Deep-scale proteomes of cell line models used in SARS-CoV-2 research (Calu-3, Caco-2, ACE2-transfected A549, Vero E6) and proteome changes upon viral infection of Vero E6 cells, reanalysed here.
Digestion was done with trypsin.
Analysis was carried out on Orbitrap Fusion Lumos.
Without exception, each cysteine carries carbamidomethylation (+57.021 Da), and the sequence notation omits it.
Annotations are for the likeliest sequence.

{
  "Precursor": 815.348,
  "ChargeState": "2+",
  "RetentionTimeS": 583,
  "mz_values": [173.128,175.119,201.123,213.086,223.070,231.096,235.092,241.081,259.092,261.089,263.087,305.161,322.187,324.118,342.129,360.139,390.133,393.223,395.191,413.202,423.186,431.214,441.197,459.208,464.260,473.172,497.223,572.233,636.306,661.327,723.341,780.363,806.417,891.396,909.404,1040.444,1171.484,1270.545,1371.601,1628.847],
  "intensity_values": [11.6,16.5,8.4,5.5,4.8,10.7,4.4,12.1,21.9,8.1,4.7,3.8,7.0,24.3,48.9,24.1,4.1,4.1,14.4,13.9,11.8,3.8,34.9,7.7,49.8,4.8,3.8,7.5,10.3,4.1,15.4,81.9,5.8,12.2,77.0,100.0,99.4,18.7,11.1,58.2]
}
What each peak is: 175.119 is y1 | 322.187 is y2 | 393.223 is y3 | 464.260 is y4 | 636.306 is y6 | 723.341 is y7 | 780.363 is y8 | 909.404 is y9 | 1040.444 is y10 | 1171.484 is y11 | 1270.545 is y12 | 1371.601 is y13 | 259.092 is b2 | 360.139 is b3 | 459.208 is b4 | 305.161 is y2-NH3 | 891.396 is y9-H2O | 241.081 is b2-H2O | 342.129 is b3-H2O | 441.197 is b4-H2O | 572.233 is b5-H2O | 231.096 is a2 | 431.214 is a4 | 173.128 is int TV-CO | 201.123 is int TV | 235.092 is int MM-CO | 261.089 is int ME | 263.087 is int MM
Proposed peptides:
  EETVMMEGSGDAAFR | 0.99
Modified residues: none; Monoisotopic mass: 1628.6811 Da; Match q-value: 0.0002; Observed mass: 1628.681 Da